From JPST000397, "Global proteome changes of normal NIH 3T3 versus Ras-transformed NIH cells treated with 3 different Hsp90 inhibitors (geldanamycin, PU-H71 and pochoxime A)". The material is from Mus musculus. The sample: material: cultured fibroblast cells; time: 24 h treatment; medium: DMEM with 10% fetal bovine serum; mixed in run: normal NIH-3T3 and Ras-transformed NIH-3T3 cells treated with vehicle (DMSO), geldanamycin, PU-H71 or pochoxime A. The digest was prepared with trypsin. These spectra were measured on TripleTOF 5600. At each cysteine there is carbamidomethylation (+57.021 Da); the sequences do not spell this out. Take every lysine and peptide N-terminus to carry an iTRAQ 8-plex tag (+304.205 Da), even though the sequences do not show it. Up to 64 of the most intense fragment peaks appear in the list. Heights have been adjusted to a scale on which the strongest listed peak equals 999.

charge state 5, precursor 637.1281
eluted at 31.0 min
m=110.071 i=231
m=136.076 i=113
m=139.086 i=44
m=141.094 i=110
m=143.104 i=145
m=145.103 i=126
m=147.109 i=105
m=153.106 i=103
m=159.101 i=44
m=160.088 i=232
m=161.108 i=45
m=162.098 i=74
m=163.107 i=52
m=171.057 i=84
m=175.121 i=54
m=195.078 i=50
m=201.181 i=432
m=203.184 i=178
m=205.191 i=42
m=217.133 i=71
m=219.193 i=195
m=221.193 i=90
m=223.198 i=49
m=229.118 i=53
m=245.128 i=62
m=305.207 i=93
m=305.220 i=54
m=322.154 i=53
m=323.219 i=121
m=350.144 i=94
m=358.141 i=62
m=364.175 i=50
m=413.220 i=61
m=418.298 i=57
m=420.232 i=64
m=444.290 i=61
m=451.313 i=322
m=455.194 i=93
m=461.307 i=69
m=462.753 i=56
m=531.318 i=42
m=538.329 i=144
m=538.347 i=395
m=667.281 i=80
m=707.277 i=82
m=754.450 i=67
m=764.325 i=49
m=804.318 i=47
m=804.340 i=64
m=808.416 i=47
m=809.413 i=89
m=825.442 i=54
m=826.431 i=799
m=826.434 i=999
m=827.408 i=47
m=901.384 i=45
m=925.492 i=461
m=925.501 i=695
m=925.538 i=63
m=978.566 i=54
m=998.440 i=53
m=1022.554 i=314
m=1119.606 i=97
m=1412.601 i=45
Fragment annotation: H immonium 110.07; Y immonium 136.08; internal-PDH 350.14; internal-PME 358.14; y1 451.31; internal-PPME 455.19; b1 461.31; b2-NH3 531.32; y2 538.35; internal-PMEPDH 707.28; b4-H2O 808.42; b4-NH3 809.41; b4 826.43; b12-NH3²⁺ 827.41; b5 925.50; b6 1022.55; b7 1119.61
Proposed peptide: RSYDVPPPPMEPDHPFYSNISK
Match confidence: 0.90
Formula: C131[13C]14H217N35[15N]2O41S
Error: -3.8 ppm
Intensity explained: 42%
Cleavages seen: 7 of 21
Protein match: Phosphoglycerate mutase 1 (Pgam1, Q9DBJ1)
Location: 117-138
Protein's organism: Mus musculus
Observed mass: 3180.604 Da
Order taken from the database: S2-D4, P8-I20